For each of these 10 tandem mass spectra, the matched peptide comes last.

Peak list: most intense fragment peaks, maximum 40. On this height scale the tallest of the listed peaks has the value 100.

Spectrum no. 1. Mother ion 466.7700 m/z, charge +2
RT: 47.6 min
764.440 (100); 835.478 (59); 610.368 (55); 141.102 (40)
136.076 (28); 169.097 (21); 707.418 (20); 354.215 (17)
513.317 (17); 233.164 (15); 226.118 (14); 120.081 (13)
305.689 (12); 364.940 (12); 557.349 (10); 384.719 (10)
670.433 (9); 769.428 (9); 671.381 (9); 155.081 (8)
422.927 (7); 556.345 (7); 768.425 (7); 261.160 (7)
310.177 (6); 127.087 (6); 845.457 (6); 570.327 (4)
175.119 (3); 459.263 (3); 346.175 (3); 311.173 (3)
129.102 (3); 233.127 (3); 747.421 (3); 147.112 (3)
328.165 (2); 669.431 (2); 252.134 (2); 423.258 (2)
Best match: PAGPPPQIR, 99%
Modified residues: none
What each peak is:
ion	m/z
GP-28 internal	127.087
a2	141.102
GP internal	155.081
b2	169.097
y1	175.119
b3	226.118
GPP internal	252.134
y5^2	305.689
y6^2	354.215
y4	513.317
y5	610.368
y6	707.418
y7-17	747.421
y7	764.440
y8	835.478

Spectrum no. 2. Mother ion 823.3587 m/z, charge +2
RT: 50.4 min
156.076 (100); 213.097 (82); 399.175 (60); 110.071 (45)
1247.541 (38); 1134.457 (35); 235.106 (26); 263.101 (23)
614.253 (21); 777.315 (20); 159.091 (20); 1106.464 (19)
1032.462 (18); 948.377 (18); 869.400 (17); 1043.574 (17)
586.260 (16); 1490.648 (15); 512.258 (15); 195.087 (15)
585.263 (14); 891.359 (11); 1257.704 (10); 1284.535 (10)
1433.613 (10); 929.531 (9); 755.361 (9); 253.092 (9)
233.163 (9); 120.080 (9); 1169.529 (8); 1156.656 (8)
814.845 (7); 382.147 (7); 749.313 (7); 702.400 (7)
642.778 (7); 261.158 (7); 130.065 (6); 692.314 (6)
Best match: DFVDHYNGWIWGH, 99%
Modified residues: none
What each peak is:
ion	m/z
immonium H	110.071
immonium F	120.080
y1	156.076
immonium W	159.091
y2-18	195.087
y2	213.097
a2	235.106
DH internal	253.092
b2	263.101
y3	399.175
y4	512.258
y9^2	585.263
a5	586.260
b5	614.253
y10^2	642.778
y11^2	692.314
y6	755.361
b6	777.315
p-17^2	814.845
y7	869.400
b7	891.359
b8	948.377
y8	1032.462
a9	1106.464
b9	1134.457
y9	1169.529
b10	1247.541
y10	1284.535
b11	1433.613
b12	1490.648

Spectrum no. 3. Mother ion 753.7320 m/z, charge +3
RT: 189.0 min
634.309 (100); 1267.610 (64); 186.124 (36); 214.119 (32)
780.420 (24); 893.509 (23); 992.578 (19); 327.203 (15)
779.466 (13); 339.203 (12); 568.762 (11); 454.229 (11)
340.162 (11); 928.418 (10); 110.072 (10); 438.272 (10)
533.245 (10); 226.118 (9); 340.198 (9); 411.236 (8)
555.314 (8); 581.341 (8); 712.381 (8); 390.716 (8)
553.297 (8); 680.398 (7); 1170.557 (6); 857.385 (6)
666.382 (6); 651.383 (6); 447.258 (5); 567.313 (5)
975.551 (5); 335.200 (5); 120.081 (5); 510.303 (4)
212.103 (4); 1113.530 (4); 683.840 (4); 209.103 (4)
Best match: NVLLDPQLVPGGGASEMAVAHAL, 99%
Modified residues: none
What each peak is:
ion	m/z
immonium H	110.072
a2	186.124
AH internal	209.103
PGG internal	212.103
b2	214.119
PQ internal	226.118
b3	327.203
PQL internal	339.203
PGGGA internal	340.162
y3	340.198
y4	411.236
PQLV internal	438.272
LDPQ internal	454.229
y5	510.303
b5	555.314
y6	581.341
y14^2	634.309
y15^2	683.840
y7	712.381
b7	780.420
b8	893.509
b9-17	975.551
b9	992.578
y12	1113.530
y13	1170.557
y14	1267.610

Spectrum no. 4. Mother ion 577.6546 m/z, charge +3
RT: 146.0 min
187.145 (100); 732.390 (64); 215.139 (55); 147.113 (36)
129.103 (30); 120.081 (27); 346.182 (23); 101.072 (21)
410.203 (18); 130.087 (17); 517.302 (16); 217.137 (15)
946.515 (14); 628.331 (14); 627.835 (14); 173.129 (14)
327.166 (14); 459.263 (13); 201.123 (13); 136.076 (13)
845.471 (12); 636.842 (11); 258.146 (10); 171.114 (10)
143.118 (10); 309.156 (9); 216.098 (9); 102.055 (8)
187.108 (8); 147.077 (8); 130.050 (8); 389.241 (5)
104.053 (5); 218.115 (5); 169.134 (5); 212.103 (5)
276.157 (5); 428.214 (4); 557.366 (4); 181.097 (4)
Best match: TLMLPTQTISQGAIEK, 99%
Modified residues: none
What each peak is:
ion	m/z
immonium Q	101.072
immonium E	102.055
immonium M	104.053
y1-18	129.103
y1-17	130.087
y1	147.113
IS-28 internal	173.129
a2	187.145
IS internal	201.123
b2	215.139
SQ internal	216.098
y2-18	258.146
y2	276.157
PTQ-18 internal	309.156
PTQ internal	327.166
b3	346.182
y3	389.241
PTQT internal	428.214
b4	459.263
y5	517.302
y12-18^2	627.835
y6-17	628.331
y12^2	636.842
y7	732.390
y8	845.471
y9	946.515

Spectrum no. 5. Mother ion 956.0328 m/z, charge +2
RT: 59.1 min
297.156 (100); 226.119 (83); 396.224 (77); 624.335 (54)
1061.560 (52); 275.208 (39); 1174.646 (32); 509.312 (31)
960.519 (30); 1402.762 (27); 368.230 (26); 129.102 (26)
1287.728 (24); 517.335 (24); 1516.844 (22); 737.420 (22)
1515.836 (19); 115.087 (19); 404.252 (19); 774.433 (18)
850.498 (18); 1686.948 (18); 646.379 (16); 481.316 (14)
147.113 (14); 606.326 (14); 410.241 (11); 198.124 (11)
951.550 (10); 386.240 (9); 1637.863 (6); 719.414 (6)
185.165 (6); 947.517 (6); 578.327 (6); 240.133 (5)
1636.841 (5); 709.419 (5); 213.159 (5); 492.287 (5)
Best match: PQAVLDLLTWQELEKK, 99%
Modified residues: none
What each peak is:
ion	m/z
y1-18	129.102
y1	147.113
VL-28 internal	185.165
a2	198.124
VL internal	213.159
b2	226.119
y2	275.208
b3	297.156
a4	368.230
y3-18	386.240
b4	396.224
y3	404.252
a5	481.316
b5-17	492.287
b5	509.312
y4	517.335
b6-18	606.326
b6	624.335
y5	646.379
b7-18	719.414
b7	737.420
y6	774.433
b8	850.498
p-17^2	947.517
b9	951.550
y7	960.519
y8	1061.560
y9	1174.646
y10	1287.728
y11	1402.762
y12	1515.836
y12 M+1	1516.844
b14	1636.841

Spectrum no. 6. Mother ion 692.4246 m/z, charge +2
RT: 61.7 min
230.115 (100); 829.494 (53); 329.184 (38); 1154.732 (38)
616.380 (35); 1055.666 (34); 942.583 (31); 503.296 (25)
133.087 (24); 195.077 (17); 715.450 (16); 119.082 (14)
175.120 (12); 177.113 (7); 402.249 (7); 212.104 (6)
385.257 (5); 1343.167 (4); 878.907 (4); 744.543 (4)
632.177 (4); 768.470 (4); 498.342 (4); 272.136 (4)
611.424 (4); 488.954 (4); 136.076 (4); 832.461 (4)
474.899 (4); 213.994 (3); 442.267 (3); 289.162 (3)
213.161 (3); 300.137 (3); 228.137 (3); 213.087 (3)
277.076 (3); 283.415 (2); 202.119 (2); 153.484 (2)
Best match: TQVLLNVLTLNR, 99%
Modified residues: none
What each peak is:
ion	m/z
y1	175.120
a2	202.119
b2-18	212.104
b2-17	213.087
VL internal	213.161
QV internal	228.137
b2	230.115
y2-17	272.136
y2	289.162
b3	329.184
y3	402.249
b4	442.267
y4	503.296
y5	616.380
y6	715.450
b7	768.470
y7	829.494
y8	942.583
y9	1055.666
y10	1154.732

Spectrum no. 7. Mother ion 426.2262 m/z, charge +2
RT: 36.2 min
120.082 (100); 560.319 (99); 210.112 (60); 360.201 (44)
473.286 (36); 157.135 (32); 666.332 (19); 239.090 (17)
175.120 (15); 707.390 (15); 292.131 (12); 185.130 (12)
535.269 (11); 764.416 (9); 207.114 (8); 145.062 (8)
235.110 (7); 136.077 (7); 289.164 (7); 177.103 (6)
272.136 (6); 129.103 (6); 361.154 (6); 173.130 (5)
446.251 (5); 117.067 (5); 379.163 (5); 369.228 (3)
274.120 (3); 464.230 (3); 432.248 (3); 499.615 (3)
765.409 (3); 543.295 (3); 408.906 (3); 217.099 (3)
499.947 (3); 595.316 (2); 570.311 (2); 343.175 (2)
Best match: SGFSIANR, 99%
Modified residues: none
What each peak is:
ion	m/z
a2	117.067
immonium F	120.082
b2	145.062
IA-28 internal	157.135
y1	175.120
IA internal	185.130
FS-28 internal	207.114
FS-18 internal	217.099
FS internal	235.110
y2-17	272.136
b3-18	274.120
y2	289.164
b3	292.131
y3-17	343.175
y3	360.201
b4-18	361.154
b4	379.163
y4	473.286
y5-17	543.295
y5	560.319
y6	707.390
y7	764.416

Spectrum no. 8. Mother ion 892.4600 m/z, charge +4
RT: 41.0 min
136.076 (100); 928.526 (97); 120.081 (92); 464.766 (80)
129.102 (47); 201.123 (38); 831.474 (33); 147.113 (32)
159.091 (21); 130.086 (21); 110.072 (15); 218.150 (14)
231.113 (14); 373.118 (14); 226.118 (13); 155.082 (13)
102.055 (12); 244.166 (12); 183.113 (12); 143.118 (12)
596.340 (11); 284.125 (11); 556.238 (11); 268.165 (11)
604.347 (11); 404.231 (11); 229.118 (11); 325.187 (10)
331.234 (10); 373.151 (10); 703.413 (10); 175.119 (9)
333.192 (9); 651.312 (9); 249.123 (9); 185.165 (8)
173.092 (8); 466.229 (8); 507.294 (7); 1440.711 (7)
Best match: [Acetyl]-FPPSSEELQANKATLVC[Carbamidomethyl]LVSDFYPGAVTVAWK, 90%
Modified residues: acetylation on the N-terminus and carbamidomethylation on C17
What each peak is:
ion	m/z
immonium E	102.055
immonium F	120.081
y1-18	129.102
y1-17	130.086
immonium Y	136.076
y1	147.113
PG internal	155.082
immonium W	159.091
AT internal	173.092
VT-18 internal	183.113
VT internal	201.123
PGA internal	226.118
PGAV internal	325.187
y2	333.192
y3	404.231
y9^2	464.766
y5	604.347
y6	703.413
y8	831.474
y9	928.526
y13	1440.711

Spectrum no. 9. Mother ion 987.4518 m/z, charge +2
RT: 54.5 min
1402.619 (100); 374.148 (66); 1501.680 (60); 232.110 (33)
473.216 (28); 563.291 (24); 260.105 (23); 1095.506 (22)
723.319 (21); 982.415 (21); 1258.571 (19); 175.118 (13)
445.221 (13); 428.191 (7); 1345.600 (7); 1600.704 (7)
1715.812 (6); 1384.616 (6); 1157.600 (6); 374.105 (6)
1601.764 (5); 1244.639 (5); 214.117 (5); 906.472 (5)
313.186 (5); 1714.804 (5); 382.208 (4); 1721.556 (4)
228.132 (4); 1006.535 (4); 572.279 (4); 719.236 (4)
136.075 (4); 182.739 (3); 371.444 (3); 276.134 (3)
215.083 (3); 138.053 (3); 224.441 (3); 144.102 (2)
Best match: C[Carbamidomethyl]VNVVGSYLC[Carbamidomethyl]VC[Carbamidomethyl]PAGYR, 99%
Modified residues: carbamidomethylation on C1, carbamidomethylation on C10 and carbamidomethylation on C12
What each peak is:
ion	m/z
immonium Y	136.075
y1	175.118
VN internal	214.117
a2	232.110
b2	260.105
VNV internal	313.186
b3	374.148
VC[Carbamidomethyl]PA internal	428.191
a4	445.221
b4	473.216
y5	563.291
b5	572.279
y6	723.319
y8	982.415
y9	1095.506
y10	1258.571
y11	1345.600
y12-18	1384.616
y12	1402.619
y13	1501.680
y15	1714.804
y15 M+1	1715.812

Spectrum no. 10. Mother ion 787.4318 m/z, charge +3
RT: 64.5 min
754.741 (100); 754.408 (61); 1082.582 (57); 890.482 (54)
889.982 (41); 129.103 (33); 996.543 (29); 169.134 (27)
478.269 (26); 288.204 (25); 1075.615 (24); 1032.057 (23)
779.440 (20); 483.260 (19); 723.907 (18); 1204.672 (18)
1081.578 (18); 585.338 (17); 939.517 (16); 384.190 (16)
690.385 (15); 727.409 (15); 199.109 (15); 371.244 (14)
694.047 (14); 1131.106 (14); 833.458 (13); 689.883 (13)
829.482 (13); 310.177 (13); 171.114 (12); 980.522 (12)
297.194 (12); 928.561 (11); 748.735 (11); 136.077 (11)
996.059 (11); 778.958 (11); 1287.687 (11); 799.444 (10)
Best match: VPTANVSVVDLTC[Carbamidomethyl]RLEKPAKY, 90%
Modified residues: carbamidomethylation on C13
What each peak is:
ion	m/z
immonium Y	136.077
a2	169.134
KPA internal	297.194
y2	310.177
PTAN internal	384.190
y4	478.269
b5	483.260
y11^2	689.883
y11^2 M+1	690.385
y20^3	754.408
y20^3 M+1	754.741
y15^2	889.982
y15^2 M+1	890.482
y16^2	939.517
y17^2	996.543
y18^2	1032.057
y19^2	1082.582
y20^2	1131.106
Looks chimeric with: KGGKEFVEAVLELR [z=2] - y2 288.204, b4 371.244, y7 829.482, y9 1075.615, y10 1204.672

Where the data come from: The biological source of the sample is Homo sapiens. The technique used to fragment the peptides was HCD.